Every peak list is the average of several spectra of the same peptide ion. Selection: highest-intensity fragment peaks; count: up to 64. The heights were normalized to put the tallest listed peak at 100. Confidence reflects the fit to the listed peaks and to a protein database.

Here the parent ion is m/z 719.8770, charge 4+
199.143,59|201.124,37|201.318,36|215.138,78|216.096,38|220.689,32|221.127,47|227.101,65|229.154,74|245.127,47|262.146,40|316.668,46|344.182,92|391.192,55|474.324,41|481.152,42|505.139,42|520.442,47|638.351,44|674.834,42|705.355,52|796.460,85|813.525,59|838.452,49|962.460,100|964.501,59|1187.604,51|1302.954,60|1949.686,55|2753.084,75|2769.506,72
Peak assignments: y(2) +SR = 262.146, y(3) +E = 391.192, y(9) = 962.460, b(2) +VV = 199.143, y(2)-NH3 = 245.127
Hits: {"VVSIGDINVAN(+0.98)DLPFVLFGGMNVLESR": "35%", "VVSIGDIN(+0.98)VANDLPFVLFGGMNVLESR": "25%", "anything else": "40%"}
These differ only in where the modification sits.

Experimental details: Sampled organism(s): Escherichia coli. These are HCD spectra.